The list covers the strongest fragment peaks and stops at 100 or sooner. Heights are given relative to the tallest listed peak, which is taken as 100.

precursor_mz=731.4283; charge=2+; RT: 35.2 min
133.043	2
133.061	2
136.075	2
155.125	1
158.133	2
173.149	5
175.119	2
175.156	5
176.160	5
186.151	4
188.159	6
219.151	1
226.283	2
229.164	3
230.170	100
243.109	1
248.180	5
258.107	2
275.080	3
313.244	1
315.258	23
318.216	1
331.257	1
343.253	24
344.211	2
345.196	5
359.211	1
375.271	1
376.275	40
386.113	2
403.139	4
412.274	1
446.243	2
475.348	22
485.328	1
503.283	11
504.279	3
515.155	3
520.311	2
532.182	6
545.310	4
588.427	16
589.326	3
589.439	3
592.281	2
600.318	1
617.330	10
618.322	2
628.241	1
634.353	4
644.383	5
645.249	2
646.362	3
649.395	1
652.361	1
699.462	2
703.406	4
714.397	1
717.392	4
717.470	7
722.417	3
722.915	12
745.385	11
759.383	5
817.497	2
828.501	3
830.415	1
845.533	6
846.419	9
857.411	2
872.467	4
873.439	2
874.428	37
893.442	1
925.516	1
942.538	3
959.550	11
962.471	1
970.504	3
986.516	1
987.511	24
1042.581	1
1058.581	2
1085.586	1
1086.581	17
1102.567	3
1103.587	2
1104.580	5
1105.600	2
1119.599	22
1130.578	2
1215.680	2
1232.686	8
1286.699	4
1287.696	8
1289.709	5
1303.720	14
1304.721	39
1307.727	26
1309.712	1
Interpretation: [+229.1629]-IC[+57.0215]NQEIVK[+229.1629] - 99%
PTMs: a TMT 6/10/11-plex tag on the N-terminus, carbamidomethylation on C2 and a TMT 6/10/11-plex tag on K8 | Elemental formula: C58[13C]8H114N14[15N]2O18S | Mass error: -0.4 ppm | Protein: Vesicle transport protein SEC20 (BNIP1, Q12981) | Precursor neutral mass: 1460.842 Da | Residues the ladder does not order: none
Annotation:
- 230.170: tag ion
- 376.275: y1+
- 874.428: b5+
- 987.511: b6+
- 343.253: b1+
- 315.258: a1+
- 475.348: y2+
- 1119.599: y7+
- 1086.581: b7+
- 588.427: y3+
- 722.915: p-NH3++
- 503.283: b2+
- 745.385: b4+
- 617.330: b3+
- 717.470: y4+
- 532.182: int(C[+57.0215]NQE)
- 845.533: y5+
- 717.392: a4+
- 403.139: int(C[+57.0215]NQ)
- 589.326: a3+
- 1102.567: y7-NH3+
- 828.501: y5-NH3+
- 942.538: y6-NH3+
- 722.417: p-H2O++
- 275.080: int(C[+57.0215]N)
- 258.107: int(QE)
- 1058.581: a7+
- 133.043: C(cam) immonium
- 699.462: y4-H2O+
- 243.109: int(NQ)

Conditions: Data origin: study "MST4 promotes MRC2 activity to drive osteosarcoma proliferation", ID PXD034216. Sample: Homo sapiens. Sample conditions: strain: SaOS-2; material: osteosarcoma cells; tmt mix: MST4 overexpression and empty vector control, three replicates each. The proteins had been digested by trypsin. Acquisition details: instrument Orbitrap Fusion, fragmentation HCD.